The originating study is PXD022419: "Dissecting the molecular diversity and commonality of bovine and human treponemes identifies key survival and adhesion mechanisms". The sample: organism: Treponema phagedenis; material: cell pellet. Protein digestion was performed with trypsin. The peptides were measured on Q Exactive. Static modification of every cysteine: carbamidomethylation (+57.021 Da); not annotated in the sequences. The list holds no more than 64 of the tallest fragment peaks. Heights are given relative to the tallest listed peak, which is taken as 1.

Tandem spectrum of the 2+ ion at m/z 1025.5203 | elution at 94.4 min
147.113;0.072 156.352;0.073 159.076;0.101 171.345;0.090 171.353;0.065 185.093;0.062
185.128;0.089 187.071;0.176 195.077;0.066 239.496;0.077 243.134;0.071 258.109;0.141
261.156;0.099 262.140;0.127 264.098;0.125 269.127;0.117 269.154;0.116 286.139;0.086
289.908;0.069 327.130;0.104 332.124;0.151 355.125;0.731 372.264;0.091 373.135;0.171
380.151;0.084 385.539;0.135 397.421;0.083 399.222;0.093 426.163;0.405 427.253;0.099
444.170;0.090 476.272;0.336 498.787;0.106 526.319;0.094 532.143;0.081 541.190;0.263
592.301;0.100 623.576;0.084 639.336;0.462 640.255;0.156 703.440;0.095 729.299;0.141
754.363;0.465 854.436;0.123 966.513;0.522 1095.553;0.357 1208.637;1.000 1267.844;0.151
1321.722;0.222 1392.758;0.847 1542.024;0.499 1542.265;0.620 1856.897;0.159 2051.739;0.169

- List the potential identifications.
  EGDAADVAILELVDYTLDK [0.98]

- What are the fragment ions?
  - y1, 147.113
- y2, 262.140
- y4, 476.272
- y5, 639.336
- y6, 754.363
- y8, 966.513
- y9, 1095.553
- y10, 1208.637
- y11, 1321.722
- y12, 1392.758
- b2, 187.071
- b4, 373.135
- b5, 444.170
- b8, 729.299
- b4-H2O, 355.125
- b5-H2O, 426.163
- b6-H2O, 541.190
- b7-H2O, 640.255
- a2, 159.076
- AI internal, 185.128
- LE internal, 243.134
- DAA internal, 258.109
- ADV internal, 286.139
- DVAI internal, 399.222
- AILE internal, 427.253

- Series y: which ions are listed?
  y1, y2, y4, y5, y6, y8, y9, y10, y11 and y12.

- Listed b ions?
  b2, b4, b5 and b8.